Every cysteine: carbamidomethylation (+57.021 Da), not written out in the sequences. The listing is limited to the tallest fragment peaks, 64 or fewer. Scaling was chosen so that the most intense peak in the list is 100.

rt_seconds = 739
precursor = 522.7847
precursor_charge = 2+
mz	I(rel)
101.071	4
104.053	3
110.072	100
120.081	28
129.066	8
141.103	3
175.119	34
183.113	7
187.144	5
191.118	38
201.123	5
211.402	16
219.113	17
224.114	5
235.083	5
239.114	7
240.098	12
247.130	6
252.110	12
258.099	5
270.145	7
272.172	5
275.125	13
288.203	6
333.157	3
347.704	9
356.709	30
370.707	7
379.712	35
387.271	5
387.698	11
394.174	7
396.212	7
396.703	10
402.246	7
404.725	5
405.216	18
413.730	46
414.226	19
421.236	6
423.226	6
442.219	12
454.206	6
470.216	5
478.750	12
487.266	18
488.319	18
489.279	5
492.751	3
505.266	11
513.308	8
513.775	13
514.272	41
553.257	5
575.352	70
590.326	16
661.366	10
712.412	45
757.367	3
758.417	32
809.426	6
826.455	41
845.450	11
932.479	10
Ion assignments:
y1+ 175.119
y2+ 288.203
y3+ 387.271
y4+ 488.319
y5+ 575.352
y6+ 712.412
y6++ 356.709
y7+ 826.455
y7++ 413.730
y8++ 487.266
b2+ 219.113
b3+ 333.157
b4+ 470.216
b7+ 757.367
y6-H2O++ 347.704
y7-NH3+ 809.426
y7-H2O++ 404.725
y7-NH3++ 405.216
y8-NH3++ 478.750
a2+ 191.118
a4+ 442.219
parent-H2O++ 513.775
parent-NH3++ 514.272
int. TV-H2O 183.113
int. TV 201.123
int. NH-CO 224.114
int. NH 252.110
immonium H 110.072
immonium F 120.081
Possible sequences:
1) AFNHSTVLR, 99%
Mods: none
Monoisotopic mass: 1043.5512 Da
Intensity explained: 66%
Protein: Zinc finger protein 250 (ZNF250, P15622)
Protein positions: 319-327
Protein's organism: Homo sapiens
Observed mass: 1043.555 Da
Order not fixed by the main ion series: none

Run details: The sample material stems from Homo sapiens. Experimental condition: strain: U2OS; material: cells; method: Q Exactive HF; fraction: F5. Peptides were generated by digestion with trypsin. Fragmentation: HCD.